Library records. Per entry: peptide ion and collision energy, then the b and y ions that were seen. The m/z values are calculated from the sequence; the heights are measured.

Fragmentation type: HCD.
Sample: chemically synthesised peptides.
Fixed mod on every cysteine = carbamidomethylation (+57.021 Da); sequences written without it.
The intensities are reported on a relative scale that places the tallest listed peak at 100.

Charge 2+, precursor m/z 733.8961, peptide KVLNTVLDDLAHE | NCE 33
148.060	6	y1
228.171	13	b2
285.119	100	y2
341.255	13	b3
356.156	24	y3
455.298	3	b4
469.241	14	y4
499.779	1	b9^2
556.345	4	b5
584.267	13	y5
655.414	8	b6
660.370	8	b12^2
699.294	15	y6
768.498	4	b7
812.378	27	y7
883.525	4	b8
911.447	16	y8
998.552	12	b9
1012.495	16	y9
1111.636	6	b10
1126.537	19	y10
1182.673	17	b11
1239.622	29	y11
1338.690	7	y12

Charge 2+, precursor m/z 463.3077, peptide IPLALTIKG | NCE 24
204.134	3	y2
211.144	9	b2
324.228	2	b3
395.265	3	b4
406.766	100	y8^2
418.266	2	y4
531.350	3	y5
602.387	9	y6
609.397	3	b6
715.471	16	y7
722.481	1	b7
812.524	19	y8

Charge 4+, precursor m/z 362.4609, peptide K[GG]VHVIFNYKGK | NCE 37
147.113	20	y1
204.134	100	y2
240.140	3	b3^2
248.150	7	y4^2
305.171	4	y5^2
332.229	82	y3
342.214	5	b2
369.210	9	y9^3
378.706	7	y6^2
402.233	4	y10^3
434.244	2	b10^3
435.248	4	y7^2
479.272	6	b3
495.293	63	y4
553.311	6	y9^2
578.341	5	b4
609.336	49	y5
691.425	2	b5
756.404	46	y6
838.493	2	b6
869.488	12	y7
968.556	5	y8

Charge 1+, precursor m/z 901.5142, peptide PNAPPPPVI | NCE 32
212.103	3	b2
283.140	7	b3
328.223	8	y3
380.193	11	b4
425.276	63	y4
477.246	9	b5
522.329	61	y5
574.298	4	b6
619.381	100	y6
690.419	5	y7
770.420	4	b8

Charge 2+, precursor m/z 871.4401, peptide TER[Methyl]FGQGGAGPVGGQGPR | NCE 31
175.119	4	y1
231.098	5	b2
329.193	5	y3
401.214	5	b3
571.295	7	y6
756.395	100	y16^2
767.416	5	y8
820.916	8	y17^2
824.437	8	y9
847.406	12	b8
895.474	5	y10
975.464	6	b10
1009.517	23	y12
1137.576	5	y13
1171.585	6	b12
1194.597	21	y14
1285.628	5	b14
1341.666	14	y15
1413.687	5	b15
1470.708	7	b16

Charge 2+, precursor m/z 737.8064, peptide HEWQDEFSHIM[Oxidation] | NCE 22
166.053	11	y1
267.109	100	b2
279.137	20	y2
416.196	10	y3
453.188	17	b3
503.228	12	y4
581.247	10	b4
598.741	47	b9^2
650.297	8	y5
655.283	76	b10^2
669.277	7	y10^2
696.274	14	b5
779.339	19	y6
825.316	8	b6
894.366	18	y7
972.385	10	b7
1022.425	13	y8
1059.417	15	b8
1196.476	15	b9
1208.504	91	y9
1337.547	23	y10

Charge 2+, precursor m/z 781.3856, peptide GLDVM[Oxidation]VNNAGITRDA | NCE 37
171.113	47	b2
286.140	100	b3
385.208	16	b4
462.231	34	y4
532.244	9	b5
575.315	10	y5
631.312	3	b6
632.336	57	y6
703.373	39	y7
817.416	36	y8
931.459	96	y9
1030.528	82	y10
1177.563	13	y11
1276.631	5	y12

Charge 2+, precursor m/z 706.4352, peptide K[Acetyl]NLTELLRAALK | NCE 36
147.113	24	y1
260.197	14	y2
285.156	91	b2
331.234	5	y3
398.240	34	b3
402.271	7	y4
499.287	3	b4
505.803	12	b8^2
507.819	2	y9^2
541.322	18	b9^2
558.372	17	y5
564.361	4	y10^2
576.840	2	b10^2
621.382	4	y11^2
628.330	4	b5
671.456	22	y6
741.414	2	b6
784.540	34	y7
913.583	48	y8
1010.599	8	b8
1014.631	100	y9
1081.636	6	b9
1127.715	69	y10
1152.674	22	b10
1241.758	40	y11
1265.758	14	b11

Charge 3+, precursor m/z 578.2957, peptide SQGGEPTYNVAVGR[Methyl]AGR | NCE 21
216.098	21	b2
273.119	2	b3
459.183	7	b5
637.852	47	y12^2
702.373	4	y13^2
730.884	9	y14^2
759.395	100	y15^2

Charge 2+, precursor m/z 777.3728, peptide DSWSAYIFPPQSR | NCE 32
175.119	8	y1
203.066	4	b2
262.151	2	y2
389.146	5	b3
476.178	2	b4
487.262	8	y4
547.215	4	b5
584.315	100	y5
710.278	7	b6
731.383	74	y6
823.362	1	b7
844.468	45	y7
1007.531	49	y8
1078.568	21	y9
1165.600	21	y10

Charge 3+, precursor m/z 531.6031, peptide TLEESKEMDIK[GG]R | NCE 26
175.119	2	y1
215.139	17	b2
344.182	2	b3
417.257	3	y2
517.277	2	y7^2
530.341	3	y3
560.793	9	y8^2
625.314	14	y9^2
645.368	4	y4
689.835	100	y10^2
746.377	9	y11^2
776.408	3	y5
905.451	3	y6

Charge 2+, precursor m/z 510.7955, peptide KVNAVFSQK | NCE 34
147.113	78	y1
228.171	16	b2
275.171	16	y2
342.214	6	b3
362.203	59	y3
413.251	12	b4
509.272	72	y4
512.319	31	b5
608.340	28	y5
659.388	22	b6
679.377	28	y6
746.420	19	b7
793.420	100	y7
874.478	12	b8
892.489	47	y8

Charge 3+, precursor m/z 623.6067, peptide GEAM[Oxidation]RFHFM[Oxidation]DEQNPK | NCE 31
147.113	24	y1
187.071	41	b2
244.166	100	y2
358.208	12	y3
423.190	59	b7^2
486.267	18	y4
496.724	29	b8^2
512.724	18	y8^2
570.242	12	b9^2
615.310	24	y5
627.755	29	b10^2
692.276	24	b11^2
708.313	18	b6
730.337	47	y6
756.306	29	b12^2
806.356	12	y12^2
813.327	76	b13^2
841.874	29	y13^2
845.372	47	b7
877.372	29	y7
1024.440	24	y8